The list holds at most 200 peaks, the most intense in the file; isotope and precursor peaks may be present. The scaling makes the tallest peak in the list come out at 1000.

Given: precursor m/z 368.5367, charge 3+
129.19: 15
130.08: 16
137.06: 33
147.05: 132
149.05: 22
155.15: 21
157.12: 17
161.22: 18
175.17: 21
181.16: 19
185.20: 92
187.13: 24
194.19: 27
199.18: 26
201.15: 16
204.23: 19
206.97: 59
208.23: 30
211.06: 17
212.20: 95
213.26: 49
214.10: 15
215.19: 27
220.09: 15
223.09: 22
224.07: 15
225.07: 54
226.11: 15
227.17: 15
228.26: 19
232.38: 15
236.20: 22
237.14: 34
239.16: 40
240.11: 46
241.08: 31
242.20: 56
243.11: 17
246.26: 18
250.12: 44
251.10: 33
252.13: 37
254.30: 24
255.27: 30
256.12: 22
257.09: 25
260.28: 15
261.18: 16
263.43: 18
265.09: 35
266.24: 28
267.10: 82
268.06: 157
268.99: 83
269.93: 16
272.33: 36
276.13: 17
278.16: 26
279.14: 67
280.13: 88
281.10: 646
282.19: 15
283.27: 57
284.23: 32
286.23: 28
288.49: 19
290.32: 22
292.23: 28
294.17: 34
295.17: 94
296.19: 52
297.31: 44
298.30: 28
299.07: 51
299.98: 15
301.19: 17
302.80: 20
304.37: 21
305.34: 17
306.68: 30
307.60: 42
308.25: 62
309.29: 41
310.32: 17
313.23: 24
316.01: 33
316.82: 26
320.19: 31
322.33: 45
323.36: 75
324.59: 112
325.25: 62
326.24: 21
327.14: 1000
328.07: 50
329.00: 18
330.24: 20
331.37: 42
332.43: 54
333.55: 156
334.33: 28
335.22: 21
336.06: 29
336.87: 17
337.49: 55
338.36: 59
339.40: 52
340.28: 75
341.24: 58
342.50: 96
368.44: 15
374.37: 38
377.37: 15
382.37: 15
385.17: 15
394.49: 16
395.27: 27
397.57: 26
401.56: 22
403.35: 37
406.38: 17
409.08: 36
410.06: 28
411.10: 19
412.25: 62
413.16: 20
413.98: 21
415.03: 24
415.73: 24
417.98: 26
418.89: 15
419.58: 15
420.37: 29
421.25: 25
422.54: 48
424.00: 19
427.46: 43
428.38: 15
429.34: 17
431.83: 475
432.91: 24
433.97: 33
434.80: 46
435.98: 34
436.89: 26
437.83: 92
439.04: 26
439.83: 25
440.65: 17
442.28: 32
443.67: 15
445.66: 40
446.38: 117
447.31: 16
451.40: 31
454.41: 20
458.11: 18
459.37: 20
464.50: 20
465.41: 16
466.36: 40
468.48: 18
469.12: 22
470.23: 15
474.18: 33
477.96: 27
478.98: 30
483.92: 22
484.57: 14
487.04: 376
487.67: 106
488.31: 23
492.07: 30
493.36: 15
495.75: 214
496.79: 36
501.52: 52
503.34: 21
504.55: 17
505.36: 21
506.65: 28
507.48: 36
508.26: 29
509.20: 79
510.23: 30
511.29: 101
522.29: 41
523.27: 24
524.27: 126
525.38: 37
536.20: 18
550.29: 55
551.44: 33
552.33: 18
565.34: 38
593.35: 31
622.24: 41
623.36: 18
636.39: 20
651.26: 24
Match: LQDVHVAEGK(+8) (prob. 99%)
PTMs: a heavy SILAC label on K10
Chemical formula: C41[13C]6H78N12[15N]2O16
Calculated monoisotopic mass: 1102.5862 Da
Intensity explained: 15%
Cleavages seen: 5 of 9
Source protein: Myosin light chain kinase, smooth muscle (MYLK, Q15746)
Location: 1104-1113
Protein's organism: Homo sapiens
Precursor neutral mass: 1102.588 Da
Order not shown by the fragments: D3-V4, V6-E8, G9-K10
Fragment matches:
431.83 y8++
487.04 y9-H2O++
495.75 y9++
324.59 y6++
511.29 y5
212.20 y2
437.83 b8-H2O++

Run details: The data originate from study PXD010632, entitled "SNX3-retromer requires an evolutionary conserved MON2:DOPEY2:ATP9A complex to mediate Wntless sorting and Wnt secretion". This sample is of Homo sapiens origin. Experimental condition: strain: RPE-1; material: cell lysate; extract: GFP nanotrap immunoprecipitation; silac channels: GFP (light), GFP-SNX3 (medium), GFP-SNX12 (heavy). Digestion of the proteins employed trypsin. The measurements used LTQ Orbitrap Velos as the mass spectrometer and CID for fragmentation. Fragment masses are of low resolution, good to about 0.5 m/z.